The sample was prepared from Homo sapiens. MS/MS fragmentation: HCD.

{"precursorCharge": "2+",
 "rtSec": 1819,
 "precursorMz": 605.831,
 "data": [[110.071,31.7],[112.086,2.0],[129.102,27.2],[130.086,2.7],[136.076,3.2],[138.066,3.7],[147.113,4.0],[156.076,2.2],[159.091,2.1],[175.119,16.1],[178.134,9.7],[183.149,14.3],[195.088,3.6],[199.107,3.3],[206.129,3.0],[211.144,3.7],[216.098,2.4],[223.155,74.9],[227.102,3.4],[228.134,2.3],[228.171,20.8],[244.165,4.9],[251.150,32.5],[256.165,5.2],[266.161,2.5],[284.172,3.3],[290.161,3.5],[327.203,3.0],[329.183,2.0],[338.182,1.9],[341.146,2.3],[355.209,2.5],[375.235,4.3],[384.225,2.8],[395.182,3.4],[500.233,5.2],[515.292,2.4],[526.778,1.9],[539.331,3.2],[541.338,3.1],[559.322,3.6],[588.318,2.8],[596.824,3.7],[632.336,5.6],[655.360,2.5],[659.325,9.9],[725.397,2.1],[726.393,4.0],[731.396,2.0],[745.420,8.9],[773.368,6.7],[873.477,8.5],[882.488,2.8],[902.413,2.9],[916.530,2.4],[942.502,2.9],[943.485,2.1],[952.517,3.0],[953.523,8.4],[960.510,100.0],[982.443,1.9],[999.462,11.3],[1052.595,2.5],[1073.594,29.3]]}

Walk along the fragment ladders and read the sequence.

The precursor sits at m/z 605.831 with charge 2+, so the neutral mass is 1209.647 Da.

Beginning at water plus a proton (19.018), read the y ions from the C-terminus:
y1 175.119: +156.101 = R
y3 375.235: +200.116 = maybe L/I + S, or T + V; order not shown
y5 632.336: +257.101 = maybe A + W, or C(+57.02) + P, or E + Q; order not shown
y6 745.420: +113.084 = L/I
y7 873.477: +128.057 = Q
y8 960.510: +87.033 = S
y9 1073.594: +113.084 = L/I
Spacing between the final y ion and MH+: 137.06 = H

From the N-terminus, the b series, with one proton (1.007) as its origin:
b2 251.150: +250.143 = maybe H + L/I; order not shown
b3 338.182: +87.032 = S

Combined: HLSQL(257.101 Da)(200.116 Da)R. These steps give only the mass of each gap. Mass does not tell L from I, so L stands for either.

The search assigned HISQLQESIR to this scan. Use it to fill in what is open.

257.101 = QE (calculated 257.101)
200.116 = SI (calculated 200.116)
Peptide mass: 1209.647 Da (calculated).

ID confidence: 99%
Peaks accounted for: imm. H 110.071 | imm. R-NH3 112.086 | y1 175.119 | int SQ 216.098 | a2 223.155 | b2 251.150 | int ISQ 329.183 | b3 338.182 | y3 375.235 | p-H2O^2+ 596.824 | y5 632.336 | y6 745.420 | y7 873.477 | y8-H2O 942.502 | y8-NH3 943.485 | y8 960.510 | y9 1073.594